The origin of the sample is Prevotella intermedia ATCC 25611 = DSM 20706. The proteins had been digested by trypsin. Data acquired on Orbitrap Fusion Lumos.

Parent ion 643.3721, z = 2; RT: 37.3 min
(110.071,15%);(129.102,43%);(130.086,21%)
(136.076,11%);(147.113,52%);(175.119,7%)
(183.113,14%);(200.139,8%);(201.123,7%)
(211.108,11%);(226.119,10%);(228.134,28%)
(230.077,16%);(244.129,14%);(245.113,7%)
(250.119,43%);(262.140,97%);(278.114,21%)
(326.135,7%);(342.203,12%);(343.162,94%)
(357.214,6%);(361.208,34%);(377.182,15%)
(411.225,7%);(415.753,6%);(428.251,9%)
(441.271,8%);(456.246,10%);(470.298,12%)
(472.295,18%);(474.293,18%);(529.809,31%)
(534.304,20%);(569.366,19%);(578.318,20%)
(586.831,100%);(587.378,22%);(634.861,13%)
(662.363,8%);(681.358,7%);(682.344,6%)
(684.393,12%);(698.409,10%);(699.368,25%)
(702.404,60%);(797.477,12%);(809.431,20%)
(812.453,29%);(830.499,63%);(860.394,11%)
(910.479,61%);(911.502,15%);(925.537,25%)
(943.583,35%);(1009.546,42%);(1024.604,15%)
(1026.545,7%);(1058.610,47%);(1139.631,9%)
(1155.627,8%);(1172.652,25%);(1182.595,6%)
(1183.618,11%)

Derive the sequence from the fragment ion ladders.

Precursor at m/z 643.3721 and 2+, hence neutral mass 1284.730 Da.

We read the y series from the C-terminus, starting from water plus a proton (19.018):
y1 147.113: +128.095 = K
y2 262.140: +115.027 = D
y3 361.208: +99.068 = V
y4 474.293: +113.085 = L/I
y5 587.378: +113.085 = L/I
y6 702.404: +115.026 = D
y7 830.499: +128.095 = K
y8 943.583: +113.084 = L/I
y9 1058.610: +115.027 = D
y10 1172.652: +114.042 = N
Delta (MH+ - last y): 113.08 = L/I

Take a proton (1.007) as the start and read the b series from the N-terminus:
b2 228.134: +227.127 = a mass that would fit A + R, or L/I + N, or Q + V
b3 343.162: +115.028 = D
b4 456.246: +113.084 = L/I
b6 699.368: +243.122 = a mass that would fit D + K, or R + S
b7 812.453: +113.085 = L/I
b8 925.537: +113.084 = L/I
b9 1024.604: +99.067 = V
b10 1139.631: +115.027 = D
Interval from the last b ion to the full peptide (MH+ less H2O): 128.10 = K

The spectrum matches INDLKDLLVDK, whose calculated mass is 1284.729 Da. The steps do not tell L from I, so the letters chosen there are not shown by the ladders.

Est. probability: 0.99
Annotation:
129.102: y1-H2O
130.086: y1-NH3
147.113: y1
200.139: a2
211.108: b2-NH3
228.134: b2
230.077: internal ND
244.129: y2-H2O
245.113: y2-NH3
262.140: y2
326.135: b3-NH3
342.203: internal DLL
343.162: b3
357.214: internal DLK
361.208: y3
415.753: y7^2
428.251: a4
441.271: internal DLLV
456.246: b4
470.298: internal LKDL
472.295: y8^2
474.293: y4
529.809: y9^2
569.366: y5-H2O
578.318: y10-NH3^2
586.831: y10^2
587.378: y5
634.861: prec-NH3^2
681.358: b6-H2O
682.344: b6-NH3
684.393: y6-H2O
699.368: b6
702.404: y6
812.453: b7
830.499: y7
925.537: b8
943.583: y8
1024.604: b9
1058.610: y9
1139.631: b10
1155.627: y10-NH3
1172.652: y10